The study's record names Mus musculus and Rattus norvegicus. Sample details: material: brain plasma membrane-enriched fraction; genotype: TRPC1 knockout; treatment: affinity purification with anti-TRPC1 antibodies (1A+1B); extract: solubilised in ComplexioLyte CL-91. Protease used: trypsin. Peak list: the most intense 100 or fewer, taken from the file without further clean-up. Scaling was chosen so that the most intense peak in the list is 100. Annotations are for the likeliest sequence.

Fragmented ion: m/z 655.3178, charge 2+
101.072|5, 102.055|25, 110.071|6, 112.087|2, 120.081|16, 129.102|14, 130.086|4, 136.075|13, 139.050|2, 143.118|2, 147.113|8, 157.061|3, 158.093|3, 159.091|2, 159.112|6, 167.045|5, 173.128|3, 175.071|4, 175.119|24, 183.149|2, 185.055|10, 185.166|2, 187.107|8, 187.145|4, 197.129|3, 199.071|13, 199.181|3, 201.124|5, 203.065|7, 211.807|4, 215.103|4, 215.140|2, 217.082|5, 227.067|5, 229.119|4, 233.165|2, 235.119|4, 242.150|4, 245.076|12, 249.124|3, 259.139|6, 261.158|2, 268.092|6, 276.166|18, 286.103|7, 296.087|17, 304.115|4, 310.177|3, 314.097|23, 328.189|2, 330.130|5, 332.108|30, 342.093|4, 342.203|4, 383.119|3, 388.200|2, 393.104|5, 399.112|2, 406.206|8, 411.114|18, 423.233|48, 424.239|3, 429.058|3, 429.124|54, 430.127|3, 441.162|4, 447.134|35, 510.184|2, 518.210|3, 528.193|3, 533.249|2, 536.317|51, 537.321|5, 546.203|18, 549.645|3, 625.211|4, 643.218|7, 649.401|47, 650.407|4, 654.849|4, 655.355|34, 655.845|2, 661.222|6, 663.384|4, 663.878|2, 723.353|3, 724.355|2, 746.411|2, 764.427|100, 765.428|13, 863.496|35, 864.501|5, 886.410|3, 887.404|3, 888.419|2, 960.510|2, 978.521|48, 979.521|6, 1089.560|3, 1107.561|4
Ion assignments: 175.119 = y1 +R | 276.166 = y2 +T | 423.233 = y3 +F | 536.317 = y4 +I | 649.401 = y5 +I | 764.427 = y6 +D | 863.496 = y7 +V | 978.521 = y8 +D | 1107.561 = y9 +E | 203.065 = b2 +(+27.99)-SS | 332.108 = b3 +E | 447.134 = b4 +D | 546.203 = b5 +V | 887.404 = b8 +DII | 158.093 = y1-NH3 | 259.139 = y2-NH3 | 406.206 = y3-NH3 | 746.411 = y6-H2O | 960.510 = y8-H2O | 1089.560 = y9-H2O | 185.055 = b2-H2O | 314.097 = b3-H2O | 429.124 = b4-H2O | 528.193 = b5-H2O | 643.218 = b6-H2O | 175.071 = a2 | 304.115 = a3 | 518.210 = a5 | 187.107 = int(DV-CO) | 199.071 = int(SE-H2O) | 201.124 = int(DI-CO) | 215.103 = int(DV) | 217.082 = int(SE) | 227.067 = int(ED-H2O) | 229.119 = int(DI) | 233.165 = int(IF-CO) | 245.076 = int(ED) | 249.124 = int(FT) | 261.158 = int(IF) | 328.189 = int(VDI) | 330.130 = int(DVD) | 342.203 = int(DII) | 102.055 = immonium E | 112.087 = immonium R-NH3 | 120.081 = immonium F | 424.239 = y3 13C | 430.127 = b4-H2O 13C | 537.321 = y4 13C | 650.407 = y5 13C | 765.428 = y6 13C | 864.501 = y7 13C | 888.419 = b8 13C | 979.521 = y8 13C
Assignment: (+27.99)-SSEDVDIIFTR
Estimated probability: 0.75
Alternative assignments: SS(+27.99)EDVDIIFTR [0.05]; S(+27.99)SEDVDIIFTR [0.05]